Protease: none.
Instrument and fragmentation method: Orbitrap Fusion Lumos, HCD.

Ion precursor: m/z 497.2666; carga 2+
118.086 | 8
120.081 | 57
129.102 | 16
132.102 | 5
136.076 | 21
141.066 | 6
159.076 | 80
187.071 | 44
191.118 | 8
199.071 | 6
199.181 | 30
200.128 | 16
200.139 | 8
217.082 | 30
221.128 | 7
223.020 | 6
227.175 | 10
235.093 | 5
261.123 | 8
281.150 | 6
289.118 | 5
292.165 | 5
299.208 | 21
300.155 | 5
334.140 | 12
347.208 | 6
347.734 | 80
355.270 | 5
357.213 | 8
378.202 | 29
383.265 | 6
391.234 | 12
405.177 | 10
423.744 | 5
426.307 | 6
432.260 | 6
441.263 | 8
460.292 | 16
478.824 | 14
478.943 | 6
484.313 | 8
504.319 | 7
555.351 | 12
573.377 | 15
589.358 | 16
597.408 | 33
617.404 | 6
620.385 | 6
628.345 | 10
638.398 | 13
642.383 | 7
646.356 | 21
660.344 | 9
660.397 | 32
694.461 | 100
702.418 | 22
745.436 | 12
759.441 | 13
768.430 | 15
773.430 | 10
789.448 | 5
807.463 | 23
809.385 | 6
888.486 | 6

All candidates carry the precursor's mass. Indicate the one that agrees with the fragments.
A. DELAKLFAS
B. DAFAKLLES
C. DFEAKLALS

The answer is B.

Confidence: 0.99
What each peak is:
159.076  a2
120.081  imm F
187.071  b2
660.397  y6
217.082  y2-H2O
807.463  y7
646.356  b6
460.292  FAKL internal
589.358  y5
759.441  b7
334.140  b3
628.345  b6-H2O
405.177  b4
484.313  KLLE internal
642.383  y6-H2O
347.208  FAK internal
426.307  AKLL internal
888.486  b8
235.093  y2
789.448  y7-H2O
355.270  KLL internal